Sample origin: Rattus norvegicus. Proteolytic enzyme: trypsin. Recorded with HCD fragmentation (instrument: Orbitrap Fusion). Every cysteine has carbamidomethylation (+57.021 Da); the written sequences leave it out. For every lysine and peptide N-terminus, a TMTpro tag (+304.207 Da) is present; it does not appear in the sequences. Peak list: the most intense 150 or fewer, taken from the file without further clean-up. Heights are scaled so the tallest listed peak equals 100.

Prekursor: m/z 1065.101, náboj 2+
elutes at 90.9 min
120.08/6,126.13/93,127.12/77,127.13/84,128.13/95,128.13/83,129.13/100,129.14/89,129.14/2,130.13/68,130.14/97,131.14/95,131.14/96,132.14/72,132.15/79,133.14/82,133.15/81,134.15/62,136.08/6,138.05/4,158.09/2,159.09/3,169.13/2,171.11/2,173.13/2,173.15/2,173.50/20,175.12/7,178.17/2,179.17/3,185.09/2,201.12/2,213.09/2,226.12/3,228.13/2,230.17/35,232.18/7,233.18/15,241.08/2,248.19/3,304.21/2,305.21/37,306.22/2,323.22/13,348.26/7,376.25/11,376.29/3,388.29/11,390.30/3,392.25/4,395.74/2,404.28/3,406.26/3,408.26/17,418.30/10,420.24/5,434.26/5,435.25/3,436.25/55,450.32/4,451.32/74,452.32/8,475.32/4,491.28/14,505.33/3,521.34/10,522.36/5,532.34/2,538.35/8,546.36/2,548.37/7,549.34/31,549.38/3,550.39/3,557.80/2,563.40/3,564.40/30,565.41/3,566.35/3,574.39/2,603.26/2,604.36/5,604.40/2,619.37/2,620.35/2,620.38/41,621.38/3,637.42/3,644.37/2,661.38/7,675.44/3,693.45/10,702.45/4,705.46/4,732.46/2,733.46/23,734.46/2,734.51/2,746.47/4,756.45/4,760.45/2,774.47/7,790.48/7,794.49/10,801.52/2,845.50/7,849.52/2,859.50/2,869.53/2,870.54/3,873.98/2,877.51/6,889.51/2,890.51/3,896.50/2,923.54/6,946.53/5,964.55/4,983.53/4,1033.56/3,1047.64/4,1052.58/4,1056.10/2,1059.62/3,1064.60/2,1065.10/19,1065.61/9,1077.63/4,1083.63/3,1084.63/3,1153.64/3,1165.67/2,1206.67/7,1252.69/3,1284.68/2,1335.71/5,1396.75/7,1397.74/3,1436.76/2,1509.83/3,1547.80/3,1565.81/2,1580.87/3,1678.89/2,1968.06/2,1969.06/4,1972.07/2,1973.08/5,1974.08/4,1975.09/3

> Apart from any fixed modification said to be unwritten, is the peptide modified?
No reportable modification.

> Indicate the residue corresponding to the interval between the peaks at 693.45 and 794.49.
Gap: 101.04 | Match: threonine (T) | Residue mass: 101.05

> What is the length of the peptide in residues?
Residue count: 14.

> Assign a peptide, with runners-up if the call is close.
#1 MIALGSSLEETEIK	0.99

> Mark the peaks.
y1 at 451.32, y2 at 564.40, y3 at 693.45, y4 at 794.49, y5 at 923.54, y6 at 1052.58, y7 at 1165.67, y8 at 1252.69, y10 at 1396.75, y11 at 1509.83, y12 at 1580.87, b1 at 436.25, b2 at 549.34, b3 at 620.38, b4 at 733.46, b5 at 790.48, b6 at 877.51, b7 at 964.55, b8 at 1077.63, b9 at 1206.67, b10 at 1335.71, b11 at 1436.76, b12 at 1565.81, b13 at 1678.89, y3-18 at 675.44, b6-18 at 859.50, b7-18 at 946.53, b8-18 at 1059.62, b12-18 at 1547.80, a1 at 408.26, a2 at 521.34, a4 at 705.46, a6 at 849.52, p-18^2 at 1056.10, p^2 at 1065.10, int(LG) at 171.11, int(SL-28) at 173.13, int(SL) at 201.12, tag ion at 305.21, tag reporter at 126.13, tag reporter at 127.12, tag reporter at 127.13, tag reporter at 128.13, tag reporter at 128.13, tag reporter at 129.13, tag reporter at 129.14, tag reporter at 129.14, tag reporter at 130.13, tag reporter at 130.14, tag reporter at 131.14, tag reporter at 131.14, tag reporter at 132.14, tag reporter at 132.15, tag reporter at 133.14, tag reporter at 133.15, tag reporter at 134.15, tag ion M+1 at 306.22, y1 M+1 at 452.32, y2 M+1 at 565.41, b3 M+1 at 621.38, b4 M+1 at 734.46, p^2 M+1 at 1065.61, y10 M+1 at 1397.74

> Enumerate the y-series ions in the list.
y1, y2, y3, y4, y5, y6, y7, y8, y10, y11 and y12.